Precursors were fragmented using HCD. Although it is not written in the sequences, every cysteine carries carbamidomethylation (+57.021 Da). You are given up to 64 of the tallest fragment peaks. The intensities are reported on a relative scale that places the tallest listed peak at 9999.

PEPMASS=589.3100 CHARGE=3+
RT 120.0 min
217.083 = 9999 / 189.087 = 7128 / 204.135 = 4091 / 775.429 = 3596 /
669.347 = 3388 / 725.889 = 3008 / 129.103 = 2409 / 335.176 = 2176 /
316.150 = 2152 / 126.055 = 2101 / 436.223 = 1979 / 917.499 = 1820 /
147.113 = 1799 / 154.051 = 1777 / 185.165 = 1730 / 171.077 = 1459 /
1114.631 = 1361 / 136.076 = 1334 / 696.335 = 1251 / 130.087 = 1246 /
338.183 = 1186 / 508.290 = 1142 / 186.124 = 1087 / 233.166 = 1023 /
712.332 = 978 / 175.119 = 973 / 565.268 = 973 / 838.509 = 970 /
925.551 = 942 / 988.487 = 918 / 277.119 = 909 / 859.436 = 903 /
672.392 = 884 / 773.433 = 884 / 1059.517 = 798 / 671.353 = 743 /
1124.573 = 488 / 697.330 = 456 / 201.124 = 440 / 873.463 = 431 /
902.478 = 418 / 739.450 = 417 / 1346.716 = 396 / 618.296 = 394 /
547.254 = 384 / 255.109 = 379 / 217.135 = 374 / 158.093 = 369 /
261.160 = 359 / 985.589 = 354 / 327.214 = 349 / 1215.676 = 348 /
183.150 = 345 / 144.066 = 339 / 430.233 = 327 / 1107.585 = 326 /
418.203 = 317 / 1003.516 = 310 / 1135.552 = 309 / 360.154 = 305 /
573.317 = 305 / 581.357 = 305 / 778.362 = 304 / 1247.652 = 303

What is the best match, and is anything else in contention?
SEVLGRPTTLFETMGK
Confidence in the match: almost certain

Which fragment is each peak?
147.113: y1
204.135: y2
335.176: y3
436.223: y4
565.268: y5
712.332: y6
1124.573: y10
669.347: y12^2+
725.889: y13^2+
775.429: y14^2+
217.083: b2
316.150: b3
129.103: y1-H2O
130.087: y1-NH3
186.124: y2-H2O
547.254: y5-H2O
189.087: a2
233.166: LF-CO internal
261.160: LF internal
277.119: FE internal
327.214: LGR internal

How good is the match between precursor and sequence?
The calculated m/z equals 589.3100; accordingly, the error equals +0.1 ppm.

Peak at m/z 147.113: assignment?
The ion at m/z 147.113 is y1, corresponding to the last residue (K), charge 1+.